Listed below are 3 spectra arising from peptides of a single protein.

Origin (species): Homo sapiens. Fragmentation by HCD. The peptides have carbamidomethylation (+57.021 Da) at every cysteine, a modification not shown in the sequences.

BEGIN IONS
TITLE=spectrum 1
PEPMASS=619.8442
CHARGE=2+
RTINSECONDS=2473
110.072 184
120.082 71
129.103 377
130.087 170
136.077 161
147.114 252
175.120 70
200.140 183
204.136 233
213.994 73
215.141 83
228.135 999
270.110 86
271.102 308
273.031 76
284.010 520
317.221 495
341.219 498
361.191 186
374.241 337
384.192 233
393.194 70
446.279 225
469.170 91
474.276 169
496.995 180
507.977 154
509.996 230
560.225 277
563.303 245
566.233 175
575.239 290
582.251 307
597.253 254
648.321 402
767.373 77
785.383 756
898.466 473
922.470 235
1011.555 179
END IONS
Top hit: INILHSEDLGK
Assignment confidence: very high
Ion assignments: 147.114 y(1), 204.136 y(2), 317.221 y(3), 648.321 y(6), 785.383 y(7), 393.194 y(7) 2+, 898.466 y(8), 1011.555 y(9), 563.303 y(10) 2+, 228.135 b(2), 341.219 b(3), 922.470 b(8), 129.103 y(1)-H2O, 130.087 y(1)-NH3, 767.373 y(7)-H2O, 384.192 y(7)-H2O 2+, 200.140 a(2), 469.170 int HSED, 110.072 imm H

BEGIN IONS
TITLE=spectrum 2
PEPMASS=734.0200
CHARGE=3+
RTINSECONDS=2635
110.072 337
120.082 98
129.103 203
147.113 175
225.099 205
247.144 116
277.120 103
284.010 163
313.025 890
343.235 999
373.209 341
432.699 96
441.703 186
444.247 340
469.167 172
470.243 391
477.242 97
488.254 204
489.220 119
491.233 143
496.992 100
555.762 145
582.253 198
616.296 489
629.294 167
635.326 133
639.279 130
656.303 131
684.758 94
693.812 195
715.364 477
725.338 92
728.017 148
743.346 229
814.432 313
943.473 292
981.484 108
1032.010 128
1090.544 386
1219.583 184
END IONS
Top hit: HSEDLGKDVEFEVVGDAPEK
Assignment confidence: very high
Ion assignments: 147.113 y(1), 373.209 y(3), 444.247 y(4), 616.296 y(6), 715.364 y(7), 814.432 y(8), 943.473 y(9), 1090.544 y(10), 1219.583 y(11), 1032.010 y(19) 2+, 225.099 b(2), 469.167 b(4), 582.253 b(5), 639.279 b(6), 441.703 b(8) 2+, 491.233 b(9) 2+, 555.762 b(10) 2+, 629.294 b(11) 2+, 693.812 b(12) 2+, 743.346 b(13) 2+, 129.103 y(1)-H2O, 432.699 b(8)-H2O 2+, 728.017 p-H2O 3+, 277.120 int EF, 110.072 imm H, 120.082 imm F

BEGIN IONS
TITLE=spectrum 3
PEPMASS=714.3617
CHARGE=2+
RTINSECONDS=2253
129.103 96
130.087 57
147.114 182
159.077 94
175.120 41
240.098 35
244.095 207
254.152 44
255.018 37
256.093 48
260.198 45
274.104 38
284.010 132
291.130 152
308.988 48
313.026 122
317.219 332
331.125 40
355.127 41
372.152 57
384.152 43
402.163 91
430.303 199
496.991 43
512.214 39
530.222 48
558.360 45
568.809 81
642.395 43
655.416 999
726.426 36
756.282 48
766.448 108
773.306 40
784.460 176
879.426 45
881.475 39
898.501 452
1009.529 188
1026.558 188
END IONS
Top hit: ASDQQNEPQLGLK
Assignment confidence: very high
Ion assignments: 147.114 y(1), 260.198 y(2), 317.219 y(3), 430.303 y(4), 558.360 y(5), 655.416 y(6), 784.460 y(7), 898.501 y(8), 1026.558 y(9), 159.077 b(2), 274.104 b(3), 402.163 b(4), 530.222 b(5), 773.306 b(7), 129.103 y(1)-H2O, 130.087 y(1)-NH3, 766.448 y(7)-H2O, 881.475 y(8)-NH3, 1009.529 y(9)-NH3, 568.809 y(10)-H2O 2+, 256.093 b(3)-H2O, 384.152 b(4)-H2O, 512.214 b(5)-H2O, 756.282 b(7)-NH3, 244.095 int DQ, 331.125 int SDQ, 372.152 int DQQ

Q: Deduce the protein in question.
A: SUMO-activating enzyme subunit 2 (UBA2, Q9UBT2).

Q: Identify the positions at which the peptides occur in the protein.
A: ASDQQNEPQLGLK (296-308), INILHSEDLGK (530-540), HSEDLGKDVEFEVVGDAPEK (534-553).

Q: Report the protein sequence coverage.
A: 6%, that is 37 of 640 residues.